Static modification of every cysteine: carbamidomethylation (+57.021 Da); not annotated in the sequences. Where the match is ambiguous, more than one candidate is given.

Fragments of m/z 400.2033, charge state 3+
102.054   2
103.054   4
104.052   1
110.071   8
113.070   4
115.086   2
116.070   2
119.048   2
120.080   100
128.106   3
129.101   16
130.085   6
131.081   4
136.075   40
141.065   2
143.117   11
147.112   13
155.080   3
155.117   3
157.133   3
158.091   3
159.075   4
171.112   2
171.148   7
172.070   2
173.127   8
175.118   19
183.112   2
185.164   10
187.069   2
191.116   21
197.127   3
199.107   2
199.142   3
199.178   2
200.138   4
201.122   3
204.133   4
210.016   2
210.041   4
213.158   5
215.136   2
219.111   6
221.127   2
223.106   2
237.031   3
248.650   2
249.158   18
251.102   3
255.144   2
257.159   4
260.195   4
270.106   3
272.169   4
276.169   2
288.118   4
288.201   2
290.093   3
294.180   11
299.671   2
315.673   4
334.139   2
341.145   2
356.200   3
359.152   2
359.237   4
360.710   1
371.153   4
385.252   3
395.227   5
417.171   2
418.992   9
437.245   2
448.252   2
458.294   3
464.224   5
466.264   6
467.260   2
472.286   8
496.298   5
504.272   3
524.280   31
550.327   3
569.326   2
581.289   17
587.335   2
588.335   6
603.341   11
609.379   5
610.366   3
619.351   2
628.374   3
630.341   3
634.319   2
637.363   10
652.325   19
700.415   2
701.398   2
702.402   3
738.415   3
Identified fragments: y1 +R at 175.12, y3 +LA at 359.24, y4 +H at 496.30, y4(2+) at 248.65, y5 +L at 609.38, y6 +E at 738.42, b2 +GT at 159.08, y1-NH3 at 158.09, y6-H2O(2+) at 360.71, b2-H2O at 141.07, a2 at 131.08, immonium E at 102.05, immonium M at 104.05, immonium H at 110.07
Interpretation: GTGNMELHLAR
Certainty: 0.90
Next best: none found
Calculated mass: 1197.5924 Da | Mass error: -3.6 ppm | Share of listed intensity explained: 10% | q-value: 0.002 | Precursor neutral mass: 1197.588 Da | Order taken from the database: G1-T2, G3-M5, L9-A10

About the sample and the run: Protein digestion was performed with trypsin. Spectra from Q Exactive HF-X.